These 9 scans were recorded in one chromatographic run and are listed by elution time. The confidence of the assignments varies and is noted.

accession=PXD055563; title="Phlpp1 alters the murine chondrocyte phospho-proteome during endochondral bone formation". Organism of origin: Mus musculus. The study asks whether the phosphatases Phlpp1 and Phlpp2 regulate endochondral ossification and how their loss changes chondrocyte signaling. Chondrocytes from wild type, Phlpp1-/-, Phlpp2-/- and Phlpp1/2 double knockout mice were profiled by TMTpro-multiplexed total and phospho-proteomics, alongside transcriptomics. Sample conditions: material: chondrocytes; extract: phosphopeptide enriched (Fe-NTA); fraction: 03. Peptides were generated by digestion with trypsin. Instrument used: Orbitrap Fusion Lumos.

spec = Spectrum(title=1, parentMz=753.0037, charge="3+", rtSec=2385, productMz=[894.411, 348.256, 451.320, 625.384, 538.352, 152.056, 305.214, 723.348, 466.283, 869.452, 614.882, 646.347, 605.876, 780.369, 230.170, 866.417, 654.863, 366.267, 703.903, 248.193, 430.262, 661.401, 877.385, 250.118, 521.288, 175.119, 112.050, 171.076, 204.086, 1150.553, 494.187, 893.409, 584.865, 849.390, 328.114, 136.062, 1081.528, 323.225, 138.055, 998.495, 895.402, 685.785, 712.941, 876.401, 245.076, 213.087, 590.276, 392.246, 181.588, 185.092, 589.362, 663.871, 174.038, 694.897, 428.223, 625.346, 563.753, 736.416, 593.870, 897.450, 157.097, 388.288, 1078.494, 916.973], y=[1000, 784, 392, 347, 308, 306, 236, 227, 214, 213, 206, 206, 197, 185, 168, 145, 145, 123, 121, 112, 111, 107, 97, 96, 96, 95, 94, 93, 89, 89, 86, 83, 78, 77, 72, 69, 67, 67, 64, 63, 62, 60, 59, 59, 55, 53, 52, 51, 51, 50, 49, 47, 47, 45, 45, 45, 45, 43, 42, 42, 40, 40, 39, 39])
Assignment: (+304.21)-SESDGNPST(+79.97)EDESSK(+304.21)
Reliability: fair, 65%
Competing matches: (+304.21)-SESDGNPS(+79.97)TEDESSK(+304.21) [speculative, 35%]
Localization is not certain.
Observed mass: 2255.989 Da
Assigned peaks (best match): 894.411 [b6], 451.320 [y1], 625.384 [y3], 538.352 [y2], 305.214 [tag ion], 723.348 [b4], 869.452 [y5], 780.369 [b5], 866.417 [a6], 877.385 [b6-NH3], 521.288 [b2], 1081.528 [y7-H3PO4], 998.495 [y6], 876.401 [b6-H2O], 392.246 [b1], 736.416 [y4-H2O], 1078.494 [b8]

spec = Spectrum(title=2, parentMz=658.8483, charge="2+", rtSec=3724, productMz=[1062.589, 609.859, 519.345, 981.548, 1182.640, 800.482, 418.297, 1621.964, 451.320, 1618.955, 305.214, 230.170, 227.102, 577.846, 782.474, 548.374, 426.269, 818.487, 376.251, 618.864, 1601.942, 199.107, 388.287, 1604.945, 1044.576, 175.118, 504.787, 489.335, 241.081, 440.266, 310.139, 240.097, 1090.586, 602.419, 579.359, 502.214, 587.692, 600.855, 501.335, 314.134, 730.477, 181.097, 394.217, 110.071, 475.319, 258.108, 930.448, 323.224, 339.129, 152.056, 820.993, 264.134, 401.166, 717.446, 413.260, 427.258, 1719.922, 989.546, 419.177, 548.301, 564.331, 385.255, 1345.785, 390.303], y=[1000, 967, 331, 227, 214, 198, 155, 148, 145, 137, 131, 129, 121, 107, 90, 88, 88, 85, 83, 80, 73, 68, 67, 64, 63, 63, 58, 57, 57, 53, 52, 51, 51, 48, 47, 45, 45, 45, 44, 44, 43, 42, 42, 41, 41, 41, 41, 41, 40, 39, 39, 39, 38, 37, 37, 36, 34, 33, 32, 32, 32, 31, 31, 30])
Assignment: (+304.21)-ALLQSS(+79.97)ASR
Reliability: tentative, 40%
Competing matches: (+304.21)-ALLQS(+79.97)SASR [speculative, 30%]; (+304.21)-ALLQSSAS(+79.97)R [speculative, 25%]
Localization is not certain.
Observed mass: 1315.682 Da
Assigned peaks (best match): 609.859 [precursor-H3PO4^2], 800.482 [b5-NH3], 305.214 [tag ion], 376.251 [b1], 175.118 [y1], 489.335 [b2], 602.419 [b3], 730.477 [b4]

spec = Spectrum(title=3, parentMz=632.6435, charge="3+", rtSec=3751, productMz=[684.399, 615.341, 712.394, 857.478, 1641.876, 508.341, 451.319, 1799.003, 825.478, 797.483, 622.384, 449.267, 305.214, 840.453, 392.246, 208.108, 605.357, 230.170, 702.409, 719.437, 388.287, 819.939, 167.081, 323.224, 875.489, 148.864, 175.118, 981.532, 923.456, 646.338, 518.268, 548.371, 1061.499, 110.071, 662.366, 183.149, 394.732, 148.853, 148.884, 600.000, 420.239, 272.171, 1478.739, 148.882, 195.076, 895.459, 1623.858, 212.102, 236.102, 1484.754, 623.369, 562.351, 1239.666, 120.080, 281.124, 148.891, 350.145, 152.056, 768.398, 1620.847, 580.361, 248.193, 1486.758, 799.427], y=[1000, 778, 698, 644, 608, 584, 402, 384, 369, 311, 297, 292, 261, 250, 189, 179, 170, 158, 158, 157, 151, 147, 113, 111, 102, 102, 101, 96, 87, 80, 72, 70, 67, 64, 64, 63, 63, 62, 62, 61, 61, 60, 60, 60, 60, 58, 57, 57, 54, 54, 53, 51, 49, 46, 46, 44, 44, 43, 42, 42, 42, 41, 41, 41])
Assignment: (+304.21)-SGPS(+79.97)PLSS(+79.97)PNGK(+304.21)
Reliability: good, 95%
Mods: a TMTpro tag on the N-terminus, phosphorylation on S4, phosphorylation on S8 and a TMTpro tag on K12
Theoretical neutral mass: 1894.9088 Da
Precursor mass error: -0.1 ppm
Observed mass: 1894.909 Da
Assigned peaks: 615.341 [b4-H3PO4], 712.394 [b5-H3PO4], 508.341 [y2], 451.319 [y1], 825.478 [b6-H3PO4], 622.384 [y3], 449.267 [b2], 305.214 [tag ion], 392.246 [b1], 605.357 [y3-NH3], 702.409 [y4-NH3], 719.437 [y4], 875.489 [y6-H3PO4], 923.456 [b6], 394.732 [y5-H3PO4^2], 895.459 [a6], 212.102 [internal-PN]

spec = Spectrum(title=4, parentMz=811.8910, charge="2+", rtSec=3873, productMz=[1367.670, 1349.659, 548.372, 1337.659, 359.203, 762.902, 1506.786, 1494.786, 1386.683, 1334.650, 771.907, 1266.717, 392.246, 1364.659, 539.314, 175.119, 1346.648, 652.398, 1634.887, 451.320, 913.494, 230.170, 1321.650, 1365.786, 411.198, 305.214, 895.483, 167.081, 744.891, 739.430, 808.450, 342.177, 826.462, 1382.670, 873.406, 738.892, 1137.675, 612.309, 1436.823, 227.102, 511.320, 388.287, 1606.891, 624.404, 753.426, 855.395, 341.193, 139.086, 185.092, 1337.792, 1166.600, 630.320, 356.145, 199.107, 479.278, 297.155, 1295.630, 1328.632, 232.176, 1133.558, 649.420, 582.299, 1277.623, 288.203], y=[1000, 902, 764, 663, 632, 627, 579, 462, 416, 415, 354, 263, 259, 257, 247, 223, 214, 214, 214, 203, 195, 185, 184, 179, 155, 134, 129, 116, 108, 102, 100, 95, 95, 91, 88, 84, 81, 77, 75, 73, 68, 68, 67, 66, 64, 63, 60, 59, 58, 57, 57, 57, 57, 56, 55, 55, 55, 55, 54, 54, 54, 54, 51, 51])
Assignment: (+304.21)-SFISSSPSS(+79.97)PSR
Reliability: fair, 80%
Competing matches: (+304.21)-SFISSS(+79.97)PSSPSR [speculative, 10%]; (+304.21)-SFISSSPS(+79.97)SPSR [speculative, 10%]
Localization is not certain.
Observed mass: 1621.767 Da
Assigned peaks (best match): 359.203 [y3], 762.902 [precursor-H3PO4^2], 392.246 [b1], 539.314 [b2], 175.119 [y1], 652.398 [b3], 913.494 [b6], 305.214 [tag ion], 895.483 [b6-H2O], 739.430 [b4], 808.450 [b5-H2O], 342.177 [y3-NH3], 826.462 [b5], 873.406 [y9-H3PO4], 612.309 [y6-H3PO4], 511.320 [a2], 624.404 [a3], 341.193 [y3-H2O], 1166.600 [b9-H3PO4], 1133.558 [y11-H3PO4]

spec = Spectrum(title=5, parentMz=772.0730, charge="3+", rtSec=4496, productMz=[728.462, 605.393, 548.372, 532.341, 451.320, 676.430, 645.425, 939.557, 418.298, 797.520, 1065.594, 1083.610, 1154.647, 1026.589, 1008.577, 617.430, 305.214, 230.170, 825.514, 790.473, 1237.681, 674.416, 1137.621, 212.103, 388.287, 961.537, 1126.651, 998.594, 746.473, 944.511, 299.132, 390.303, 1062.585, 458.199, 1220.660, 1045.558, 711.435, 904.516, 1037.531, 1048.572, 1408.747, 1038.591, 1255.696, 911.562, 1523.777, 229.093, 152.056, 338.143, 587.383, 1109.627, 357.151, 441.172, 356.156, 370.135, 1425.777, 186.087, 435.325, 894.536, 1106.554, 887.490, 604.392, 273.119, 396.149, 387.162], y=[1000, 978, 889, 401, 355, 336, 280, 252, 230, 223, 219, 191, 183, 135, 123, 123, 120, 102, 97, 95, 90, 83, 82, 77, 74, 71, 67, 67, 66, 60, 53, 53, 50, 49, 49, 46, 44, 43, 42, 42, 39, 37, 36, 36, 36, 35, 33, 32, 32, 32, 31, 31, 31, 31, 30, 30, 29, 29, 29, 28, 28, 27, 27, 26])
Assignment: (+304.21)-LNIT(+79.97)PNSGATGNNAGPK(+304.21)
Reliability: firm, 98%
Mods: a TMTpro tag on the N-terminus, phosphorylation on T4 and a TMTpro tag on K17
Theoretical neutral mass: 2313.1975 Da
Precursor mass error: -0.2 ppm
Observed mass: 2313.197 Da
Assigned peaks: 728.462 [b4-H3PO4], 605.393 [y3], 548.372 [y2], 532.341 [b2], 451.320 [y1], 676.430 [y4], 645.425 [b3], 939.557 [b6-H3PO4], 418.298 [b1], 1083.610 [b8-H3PO4], 1154.647 [b9-H3PO4], 1026.589 [b7-H3PO4], 617.430 [a3], 305.214 [tag ion], 825.514 [b5-H3PO4], 790.473 [y5], 212.103 [internal-PN], 961.537 [y7], 944.511 [y7-NH3], 299.132 [internal-PNS], 390.303 [a1], 1062.585 [y8], 1045.558 [y8-NH3], 904.516 [y6], 1037.531 [b6], 1255.696 [b10-H3PO4], 229.093 [internal-NN], 587.383 [y3-H2O], 357.151 [internal-GNNA], 356.156 [internal-PNSG], 186.087 [internal-NA], 1106.554 [b7-H2O], 887.490 [y6-NH3], 273.119 [internal-TGN], 387.162 [internal-TGNN]

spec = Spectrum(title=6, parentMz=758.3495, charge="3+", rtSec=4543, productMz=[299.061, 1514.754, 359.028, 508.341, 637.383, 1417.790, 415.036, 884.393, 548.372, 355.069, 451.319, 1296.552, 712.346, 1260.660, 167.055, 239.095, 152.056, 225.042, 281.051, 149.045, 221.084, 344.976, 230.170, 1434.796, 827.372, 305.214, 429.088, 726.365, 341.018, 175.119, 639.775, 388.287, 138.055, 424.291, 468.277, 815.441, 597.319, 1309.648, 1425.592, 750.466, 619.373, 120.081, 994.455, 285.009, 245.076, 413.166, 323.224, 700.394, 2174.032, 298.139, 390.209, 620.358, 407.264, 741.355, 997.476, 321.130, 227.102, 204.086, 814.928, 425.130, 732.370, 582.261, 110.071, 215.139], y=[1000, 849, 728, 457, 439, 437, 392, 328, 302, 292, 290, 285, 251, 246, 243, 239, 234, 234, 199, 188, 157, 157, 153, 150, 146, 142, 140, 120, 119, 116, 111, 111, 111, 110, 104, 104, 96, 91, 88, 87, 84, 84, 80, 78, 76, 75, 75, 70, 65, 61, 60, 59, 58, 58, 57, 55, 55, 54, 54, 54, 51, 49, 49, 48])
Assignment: (+304.21)-YEDDGIS(+79.97)DDEIEGK(+304.21)
Reliability: firm, 99%
Mods: a TMTpro tag on the N-terminus, phosphorylation on S7 and a TMTpro tag on K14
Theoretical neutral mass: 2272.0281 Da
Precursor mass error: -0.6 ppm
Observed mass: 2272.027 Da
Assigned peaks: 508.341 [y2], 637.383 [y3], 884.393 [b5], 451.319 [y1], 1296.552 [b9-H3PO4], 712.346 [b3], 827.372 [b4], 305.214 [tag ion], 468.277 [b1], 597.319 [b2], 1425.592 [b10-H3PO4], 750.466 [y4], 619.373 [y3-H2O], 620.358 [y3-NH3], 997.476 [b6]

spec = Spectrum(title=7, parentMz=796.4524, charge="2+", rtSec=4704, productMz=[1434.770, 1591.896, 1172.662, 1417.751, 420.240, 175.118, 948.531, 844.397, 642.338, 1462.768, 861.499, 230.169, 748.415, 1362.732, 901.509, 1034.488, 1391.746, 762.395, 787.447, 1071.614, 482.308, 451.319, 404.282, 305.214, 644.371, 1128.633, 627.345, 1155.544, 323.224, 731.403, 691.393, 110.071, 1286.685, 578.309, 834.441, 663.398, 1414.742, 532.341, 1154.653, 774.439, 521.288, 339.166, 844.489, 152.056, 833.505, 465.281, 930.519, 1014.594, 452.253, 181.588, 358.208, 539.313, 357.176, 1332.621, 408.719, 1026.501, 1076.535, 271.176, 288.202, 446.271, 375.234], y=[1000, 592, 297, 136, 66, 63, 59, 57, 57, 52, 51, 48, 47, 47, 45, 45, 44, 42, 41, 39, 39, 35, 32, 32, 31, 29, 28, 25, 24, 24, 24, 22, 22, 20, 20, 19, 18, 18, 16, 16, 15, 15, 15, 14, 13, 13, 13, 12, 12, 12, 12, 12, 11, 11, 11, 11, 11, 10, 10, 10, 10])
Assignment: (+304.21)-DTGLGLSPTASLR
Reliability: firm, 99%
Mods: a TMTpro tag on the N-terminus
Theoretical neutral mass: 1590.8902 Da
Precursor mass error: +0.0 ppm
Observed mass: 1590.890 Da
Assigned peaks: 1591.896 [precursor], 1172.662 [y12], 420.240 [b1], 175.118 [y1], 948.531 [b7], 861.499 [b6], 748.415 [b5], 901.509 [y9], 787.447 [precursor-H2O^2], 1071.614 [y11], 305.214 [tag ion], 644.371 [y6], 627.345 [y6-NH3], 731.403 [y7], 691.393 [b4], 1286.685 [b11-H2O], 578.309 [b3], 663.398 [a4], 1154.653 [y12-H2O], 521.288 [b2], 844.489 [y8], 833.505 [a6], 930.519 [b7-H2O], 1014.594 [y10], 358.208 [y3-NH3], 357.176 [internal-SPTA], 271.176 [y2-NH3], 288.202 [y2], 446.271 [y4], 375.234 [y3]

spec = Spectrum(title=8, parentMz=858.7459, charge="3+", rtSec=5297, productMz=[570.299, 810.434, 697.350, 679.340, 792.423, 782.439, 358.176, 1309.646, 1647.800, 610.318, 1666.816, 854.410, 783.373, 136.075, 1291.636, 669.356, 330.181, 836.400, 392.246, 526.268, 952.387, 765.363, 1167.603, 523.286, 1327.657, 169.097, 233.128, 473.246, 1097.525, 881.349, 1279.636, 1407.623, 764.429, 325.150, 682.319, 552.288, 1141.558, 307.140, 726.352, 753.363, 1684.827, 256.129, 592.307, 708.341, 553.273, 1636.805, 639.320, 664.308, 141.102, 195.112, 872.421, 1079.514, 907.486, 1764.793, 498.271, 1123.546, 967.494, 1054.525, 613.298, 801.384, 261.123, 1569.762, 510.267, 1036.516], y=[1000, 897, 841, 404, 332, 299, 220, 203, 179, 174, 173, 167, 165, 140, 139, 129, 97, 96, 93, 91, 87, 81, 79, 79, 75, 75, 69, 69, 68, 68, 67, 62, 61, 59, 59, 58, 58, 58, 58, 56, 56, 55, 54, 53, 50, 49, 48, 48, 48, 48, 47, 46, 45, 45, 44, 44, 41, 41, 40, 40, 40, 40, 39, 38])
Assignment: (+304.21)-SMSSIPPYPASSLAGSS(+79.97)PPGSGR
Reliability: good, 95%
Mods: a TMTpro tag on the N-terminus and phosphorylation on S17
Theoretical neutral mass: 2573.2158 Da
Precursor mass error: +0.0 ppm
Observed mass: 2573.216 Da
Assigned peaks: 570.299 [y6], 810.434 [b5], 697.350 [b4], 679.340 [b4-H2O], 792.423 [b5-H2O], 782.439 [a5], 358.176 [internal-PPY], 1309.646 [y15-H3PO4], 610.318 [b3], 1666.816 [y18-H3PO4], 854.410 [y10-H3PO4], 783.373 [y9-H3PO4], 136.075 [imm. Y], 669.356 [a4], 392.246 [b1], 526.268 [internal-PPYPA], 952.387 [y10], 1167.603 [b8], 523.286 [b2], 169.097 [internal-PA], 233.128 [internal-PY-CO], 473.246 [y5], 881.349 [y9], 1407.623 [y15], 552.288 [y6-H2O], 1141.558 [y13-H3PO4], 726.352 [y8-H3PO4], 256.129 [internal-PAS], 592.307 [b3-H2O], 553.273 [y6-NH3], 639.320 [y7-H3PO4], 141.102 [internal-PA-CO], 195.112 [internal-PP], 907.486 [b6], 1764.793 [y18], 967.494 [y11-H3PO4], 1054.525 [y12-H3PO4], 613.298 [internal-PPYPAS], 261.123 [internal-PY], 1569.762 [y17-H3PO4]

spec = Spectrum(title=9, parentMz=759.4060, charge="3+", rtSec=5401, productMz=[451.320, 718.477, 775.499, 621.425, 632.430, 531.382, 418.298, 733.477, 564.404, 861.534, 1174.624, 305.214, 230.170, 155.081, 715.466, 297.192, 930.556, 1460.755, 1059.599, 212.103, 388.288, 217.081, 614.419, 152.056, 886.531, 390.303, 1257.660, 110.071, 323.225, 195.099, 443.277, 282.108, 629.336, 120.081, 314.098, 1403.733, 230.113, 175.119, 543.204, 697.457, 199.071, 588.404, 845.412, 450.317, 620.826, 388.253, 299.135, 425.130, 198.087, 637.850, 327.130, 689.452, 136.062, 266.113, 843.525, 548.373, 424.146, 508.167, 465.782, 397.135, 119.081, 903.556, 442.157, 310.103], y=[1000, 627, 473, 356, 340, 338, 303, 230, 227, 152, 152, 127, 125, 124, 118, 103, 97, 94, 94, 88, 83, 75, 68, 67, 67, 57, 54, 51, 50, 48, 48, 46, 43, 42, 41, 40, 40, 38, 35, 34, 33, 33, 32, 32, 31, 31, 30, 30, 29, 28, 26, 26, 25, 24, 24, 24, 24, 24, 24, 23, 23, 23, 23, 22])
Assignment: (+304.21)-LLTTQS(+79.97)EDTQGPGLK(+304.21)
Reliability: firm, 99%
Mods: a TMTpro tag on the N-terminus, phosphorylation on S6 and a TMTpro tag on K15
Theoretical neutral mass: 2275.1958 Da
Precursor mass error: +0.2 ppm
Observed mass: 2275.196 Da
Assigned peaks: 451.320 [y1], 718.477 [y4], 775.499 [y5], 621.425 [y3], 632.430 [b3], 531.382 [b2], 418.298 [b1], 733.477 [b4], 564.404 [y2], 861.534 [b5], 1174.624 [b8-H3PO4], 305.214 [tag ion], 155.081 [internal-GP], 715.466 [b4-H2O], 930.556 [b6-H3PO4], 1460.755 [b11-H3PO4], 1059.599 [b7-H3PO4], 212.103 [internal-GPG], 217.081 [internal-DT], 614.419 [b3-H2O], 886.531 [y6-NH3], 390.303 [a1], 1403.733 [b10-H3PO4], 230.113 [internal-TQ], 199.071 [internal-DT-H2O], 388.253 [y5^2], 843.525 [b5-H2O], 903.556 [y6]